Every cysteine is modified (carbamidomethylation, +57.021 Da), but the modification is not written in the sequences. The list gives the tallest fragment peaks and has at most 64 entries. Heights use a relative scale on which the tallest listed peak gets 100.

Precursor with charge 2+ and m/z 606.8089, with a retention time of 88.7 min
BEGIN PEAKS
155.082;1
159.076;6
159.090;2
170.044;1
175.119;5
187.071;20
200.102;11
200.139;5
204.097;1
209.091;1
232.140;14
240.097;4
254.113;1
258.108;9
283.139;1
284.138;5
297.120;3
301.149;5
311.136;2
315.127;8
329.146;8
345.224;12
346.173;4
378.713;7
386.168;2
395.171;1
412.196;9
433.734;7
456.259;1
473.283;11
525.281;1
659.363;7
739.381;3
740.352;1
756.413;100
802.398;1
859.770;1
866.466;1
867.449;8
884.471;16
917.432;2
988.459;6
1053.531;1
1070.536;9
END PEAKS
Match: AAGEQPWQIGR - 99%
Molecular formula: C53H81N17O16
Precursor error: -1.2 ppm
Bonds covered: 9 of 10
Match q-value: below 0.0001
Protein: Phosphoribosylformylglycinamidine cyclo-ligase (purM, Q9I513)
Position in protein: 324-334
Species: Pseudomonas aeruginosa
Observed mass: 1211.603 Da
Matched peaks: 175.12 [y1], 232.14 [y2], 345.22 [y3], 473.28 [y4], 659.36 [y5], 756.41 [y6], 378.71 [y6^2+], 884.47 [y7], 1070.54 [y9], 200.10 [b3], 329.15 [b4], 456.26 [y4-NH3], 739.38 [y6-NH3], 867.45 [y7-NH3], 311.14 [b4-H2O], 301.15 [a4], 159.08 [internal-GE-CO], 187.07 [internal-GE], 240.10 [internal-EQ-H2O], 258.11 [internal-EQ], 284.14 [internal-PW], 297.12 [internal-GEQ-H2O], 315.13 [internal-GEQ], 386.17 [internal-AGEQ], 412.20 [internal-QPW], 525.28 [internal-PWQI], 159.09 [imm. W]

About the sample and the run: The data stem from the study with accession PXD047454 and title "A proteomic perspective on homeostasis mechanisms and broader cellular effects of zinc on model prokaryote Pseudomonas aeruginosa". Sample source (organism): Pseudomonas aeruginosa PAO1. Conditions of this sample: material: cells; medium: M9 minimal medium; time: 16 h (mid-log phase). The digest was prepared with trypsin. The mass spectrometer was Q Exactive.